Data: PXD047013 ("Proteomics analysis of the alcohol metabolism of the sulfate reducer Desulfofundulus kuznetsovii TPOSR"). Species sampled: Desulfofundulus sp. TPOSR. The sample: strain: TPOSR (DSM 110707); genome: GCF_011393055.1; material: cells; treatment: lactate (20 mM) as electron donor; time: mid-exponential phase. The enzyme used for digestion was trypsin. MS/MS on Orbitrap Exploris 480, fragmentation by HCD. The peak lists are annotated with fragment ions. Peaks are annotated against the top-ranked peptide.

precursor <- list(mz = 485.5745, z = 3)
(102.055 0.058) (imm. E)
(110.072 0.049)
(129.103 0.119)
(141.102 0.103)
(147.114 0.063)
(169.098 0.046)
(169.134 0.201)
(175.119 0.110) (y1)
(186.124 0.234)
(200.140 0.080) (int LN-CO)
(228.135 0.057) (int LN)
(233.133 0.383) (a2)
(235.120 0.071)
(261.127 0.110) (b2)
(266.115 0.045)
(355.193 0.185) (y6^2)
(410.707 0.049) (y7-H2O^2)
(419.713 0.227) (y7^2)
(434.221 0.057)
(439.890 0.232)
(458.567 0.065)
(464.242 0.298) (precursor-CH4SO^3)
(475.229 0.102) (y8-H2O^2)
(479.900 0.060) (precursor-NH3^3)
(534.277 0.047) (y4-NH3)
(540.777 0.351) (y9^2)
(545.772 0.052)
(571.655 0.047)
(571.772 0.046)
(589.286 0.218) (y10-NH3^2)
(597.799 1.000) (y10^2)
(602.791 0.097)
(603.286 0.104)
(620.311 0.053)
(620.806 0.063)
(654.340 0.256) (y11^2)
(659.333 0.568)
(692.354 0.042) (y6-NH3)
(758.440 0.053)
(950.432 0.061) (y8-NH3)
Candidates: {"M[+15.9949]LNIEESAGYRR": "very strong"}
Modifications: oxidation on M1; Chemical formula: C60H99N19O21S; Monoisotopic mass: 1453.6984 Da; Precursor error: +2.3 ppm; Intensity explained: 61%; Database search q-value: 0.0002; Protein match: DUF4351 domain-containing protein (SAMN02745219_02153, A0A1M6HZT2); Precursor neutral mass: 1453.702 Da; Stretches of unproven order: I4-E5, S7-R11